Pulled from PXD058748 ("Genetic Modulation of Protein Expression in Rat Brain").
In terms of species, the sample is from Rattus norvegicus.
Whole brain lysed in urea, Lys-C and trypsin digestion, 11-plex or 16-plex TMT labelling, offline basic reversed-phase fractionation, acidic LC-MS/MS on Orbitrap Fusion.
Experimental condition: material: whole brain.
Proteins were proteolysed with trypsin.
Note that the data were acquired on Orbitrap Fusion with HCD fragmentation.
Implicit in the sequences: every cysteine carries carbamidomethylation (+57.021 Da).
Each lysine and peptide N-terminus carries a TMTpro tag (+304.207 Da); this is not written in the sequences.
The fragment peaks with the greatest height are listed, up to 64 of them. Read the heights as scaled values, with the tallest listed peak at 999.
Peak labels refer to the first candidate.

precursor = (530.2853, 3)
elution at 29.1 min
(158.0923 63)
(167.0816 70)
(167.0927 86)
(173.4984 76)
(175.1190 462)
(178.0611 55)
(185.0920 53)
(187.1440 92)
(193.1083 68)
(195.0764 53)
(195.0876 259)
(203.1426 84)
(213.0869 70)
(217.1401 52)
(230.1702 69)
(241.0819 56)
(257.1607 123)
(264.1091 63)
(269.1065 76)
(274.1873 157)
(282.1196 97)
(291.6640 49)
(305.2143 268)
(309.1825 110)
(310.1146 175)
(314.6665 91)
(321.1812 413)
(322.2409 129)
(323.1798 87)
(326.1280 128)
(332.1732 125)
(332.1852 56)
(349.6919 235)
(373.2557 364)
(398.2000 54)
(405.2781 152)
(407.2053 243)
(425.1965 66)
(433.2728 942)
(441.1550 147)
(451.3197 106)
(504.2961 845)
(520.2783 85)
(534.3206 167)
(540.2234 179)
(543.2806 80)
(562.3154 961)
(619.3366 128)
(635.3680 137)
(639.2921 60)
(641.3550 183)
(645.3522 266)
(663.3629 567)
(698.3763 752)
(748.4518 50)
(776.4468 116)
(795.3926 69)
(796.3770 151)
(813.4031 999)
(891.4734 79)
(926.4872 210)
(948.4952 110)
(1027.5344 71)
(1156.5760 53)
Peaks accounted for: 175.1190 = y1, 274.1873 = y2, 373.2557 = y3, 504.2961 = y4, 641.3550 = y5, 321.1812 = y5(2+), 698.3763 = y6, 349.6919 = y6(2+), 813.4031 = y7, 407.2053 = y7(2+), 926.4872 = y8, 1027.5344 = y9, 1156.5760 = y10, 433.2728 = b1, 562.3154 = b2, 663.3629 = b3, 776.4468 = b4, 891.4734 = b5, 948.4952 = b6, 543.2806 = b7(2+), 158.0923 = y1-17, 257.1607 = y2-17, 795.3926 = y7-18, 796.3770 = y7-17, 398.2000 = y7-18(2+), 645.3522 = b3-18, 405.2781 = a1, 534.3206 = a2, 635.3680 = a3, 748.4518 = a4, 167.0927 = int. GH-28, 195.0876 = int. GH, 269.1065 = int. HM, 310.1146 = int. DGH, 326.1280 = int. GHM, 425.1965 = int. GHMV, 441.1550 = int. DGHM, 305.2143 = intact tag
Top hit: QETLDGHMVVR
Probability: 0.99
Molecular formula: C61[13C]7H114N18[15N]2O21S
Calculated monoisotopic mass: 1587.8364 Da
Precursor error: -1.4 ppm
Cleavages seen: 10 of 10
Protein: Neural cell adhesion molecule 1 (Ncam1, P13596)
Organism: Rattus norvegicus
Neutral mass: 1587.834 Da